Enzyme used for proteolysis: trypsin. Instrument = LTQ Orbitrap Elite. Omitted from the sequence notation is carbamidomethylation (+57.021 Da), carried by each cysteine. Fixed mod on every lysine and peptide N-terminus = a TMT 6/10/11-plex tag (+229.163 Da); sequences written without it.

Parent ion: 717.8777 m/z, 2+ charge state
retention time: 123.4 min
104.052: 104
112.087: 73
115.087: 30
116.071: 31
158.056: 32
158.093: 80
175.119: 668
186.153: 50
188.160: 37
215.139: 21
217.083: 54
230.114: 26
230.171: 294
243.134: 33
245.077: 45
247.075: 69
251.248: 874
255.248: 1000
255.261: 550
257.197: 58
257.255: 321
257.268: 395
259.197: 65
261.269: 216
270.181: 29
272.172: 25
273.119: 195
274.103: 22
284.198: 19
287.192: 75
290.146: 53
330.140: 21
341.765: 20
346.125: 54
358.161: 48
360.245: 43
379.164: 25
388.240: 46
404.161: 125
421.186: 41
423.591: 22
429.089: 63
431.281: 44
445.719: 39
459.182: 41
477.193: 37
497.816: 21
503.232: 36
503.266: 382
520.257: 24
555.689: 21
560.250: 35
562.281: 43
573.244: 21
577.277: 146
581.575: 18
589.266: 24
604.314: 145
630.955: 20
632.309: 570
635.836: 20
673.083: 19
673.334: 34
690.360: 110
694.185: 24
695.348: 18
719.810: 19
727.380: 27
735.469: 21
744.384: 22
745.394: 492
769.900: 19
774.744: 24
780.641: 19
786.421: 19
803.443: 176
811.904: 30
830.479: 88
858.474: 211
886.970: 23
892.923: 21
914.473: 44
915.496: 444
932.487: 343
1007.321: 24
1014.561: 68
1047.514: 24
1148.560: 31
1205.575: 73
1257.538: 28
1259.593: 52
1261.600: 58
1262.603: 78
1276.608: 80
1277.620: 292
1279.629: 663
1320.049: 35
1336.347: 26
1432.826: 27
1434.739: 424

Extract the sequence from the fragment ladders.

The neutral mass is 1433.741 Da for the 2+ precursor at m/z 717.8777.

y series read C-terminus first; origin at water plus a proton (19.018):
y1 175.119: +156.101 = R
y2 290.146: +115.027 = D
y3 421.186: +131.040 = M
y4 520.257: +99.071 = V
y5 577.277: +57.020 = G
y6 690.360: +113.083 = L/I
y7 803.443: +113.083 = L/I
y8 932.487: +129.044 = E
y9 1047.514: +115.027 = D
y10 1148.560: +101.046 = T
Whole peptide (MH+) minus the last y ion: 286.19 = G with the terminal +229.16

b ions in order from the N-terminus, measured from a proton (1.007):
b1 287.192: +286.185 = G with the terminal +229.16
b2 388.240: +101.048 = T
b3 503.266: +115.026 = D
b4 632.309: +129.043 = E
b5 745.394: +113.085 = L/I
b6 858.474: +113.080 = L/I
b7 915.496: +57.022 = G
b8 1014.561: +99.065 = V
What remains between the final b ion and the whole peptide (MH+, less water)? 402.18 = a gap, not read here

So the match is GTDELLGVMDR, and its mass works out to 1433.739 Da. Note that the steps do not separate L from I.

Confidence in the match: 99%
Peak labels: 104.05 imm. M, 112.09 imm. R-NH3, 158.09 y1-NH3, 175.12 y1, 230.17 intact tag, 259.20 a1, 270.18 int(LGV), 273.12 y2-NH3, 284.20 int(LLG), 287.19 b1, 290.15 y2, 346.13 int(TDE), 358.16 int(DEL), 360.25 a2, 388.24 b2, 404.16 y3-NH3, 421.19 y3, 503.23 y4-NH3, 503.27 b3, 520.26 y4, 560.25 y5-NH3, 577.28 y5, 604.31 a4, 632.31 b4, 673.33 y6-NH3, 690.36 y6, 727.38 b5-H2O, 745.39 b5, 786.42 y7-NH3, 803.44 y7, 830.48 a6, 858.47 b6, 914.47 y8-H2O, 915.50 b7, 932.49 y8, 1014.56 b8, 1047.51 y9, 1148.56 y10, 1434.74 parent